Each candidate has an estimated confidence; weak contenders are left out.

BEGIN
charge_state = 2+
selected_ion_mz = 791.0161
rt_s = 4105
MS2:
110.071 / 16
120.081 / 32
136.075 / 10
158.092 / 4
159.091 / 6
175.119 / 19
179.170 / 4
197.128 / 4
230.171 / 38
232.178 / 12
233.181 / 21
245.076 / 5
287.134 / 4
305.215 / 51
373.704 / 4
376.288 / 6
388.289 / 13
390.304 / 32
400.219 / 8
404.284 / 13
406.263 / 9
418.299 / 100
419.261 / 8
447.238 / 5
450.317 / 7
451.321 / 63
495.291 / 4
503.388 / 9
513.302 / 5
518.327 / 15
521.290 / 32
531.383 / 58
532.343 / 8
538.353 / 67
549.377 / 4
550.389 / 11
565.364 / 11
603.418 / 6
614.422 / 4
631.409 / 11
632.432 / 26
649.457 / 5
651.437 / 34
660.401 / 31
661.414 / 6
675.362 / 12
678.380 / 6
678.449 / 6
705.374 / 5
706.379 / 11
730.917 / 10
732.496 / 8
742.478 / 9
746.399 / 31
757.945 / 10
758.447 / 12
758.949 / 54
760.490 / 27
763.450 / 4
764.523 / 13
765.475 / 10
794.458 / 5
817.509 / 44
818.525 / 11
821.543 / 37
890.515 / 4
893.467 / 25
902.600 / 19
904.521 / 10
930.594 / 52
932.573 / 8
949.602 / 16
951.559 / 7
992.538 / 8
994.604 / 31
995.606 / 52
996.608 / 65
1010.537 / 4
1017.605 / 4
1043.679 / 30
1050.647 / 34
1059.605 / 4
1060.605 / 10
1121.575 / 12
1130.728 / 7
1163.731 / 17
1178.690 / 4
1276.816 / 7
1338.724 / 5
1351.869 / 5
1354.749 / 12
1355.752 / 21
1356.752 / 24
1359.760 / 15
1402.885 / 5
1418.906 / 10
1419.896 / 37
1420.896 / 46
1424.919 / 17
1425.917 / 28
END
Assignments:
| m/z | ion |
|---|---|
| 451.32 | y1 |
| 538.35 | y2 |
| 651.44 | y3 |
| 764.52 | y4 |
| 821.54 | y5 |
| 949.60 | y6 |
| 1050.65 | y7 |
| 1163.73 | y8 |
| 418.30 | b1 |
| 531.38 | b2 |
| 632.43 | b3 |
| 760.49 | b4 |
| 817.51 | b5 |
| 930.59 | b6 |
| 1043.68 | b7 |
| 932.57 | y6-17 |
| 614.42 | b3-18 |
| 742.48 | b4-18 |
| 390.30 | a1 |
| 503.39 | a2 |
| 732.50 | a4 |
| 902.60 | a6 |
| 287.13 | int(TQG) |
| 400.22 | int(ITQG) |
| 305.22 | cleaved tag |
Leading candidate: (tmtpro)-LITQGLISK(tmtpro)
Chance of being right: 99%
Could also be: n/a
Modifications: a TMTpro tag on the N-terminus and a TMTpro tag on K9; Chemical formula: C60[13C]14H131N13[15N]4O19; Calculated monoisotopic mass: 1580.0158 Da; Mass error: +1.2 ppm; Share of listed intensity explained: 42%; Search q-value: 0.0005; From protein: OCIA domain-containing protein 1 (OCIAD1, Q9NX40); Protein positions: 56-64; Taxon: Homo sapiens

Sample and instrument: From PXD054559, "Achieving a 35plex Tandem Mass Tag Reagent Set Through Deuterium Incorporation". Organism: Homo sapiens. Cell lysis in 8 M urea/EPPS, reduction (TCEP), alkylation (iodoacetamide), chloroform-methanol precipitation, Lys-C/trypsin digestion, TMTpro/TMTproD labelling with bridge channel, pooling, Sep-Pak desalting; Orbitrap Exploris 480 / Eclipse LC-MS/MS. The sample: material: cells. Digestion protease: trypsin. The spectra were recorded with HCD fragmentation.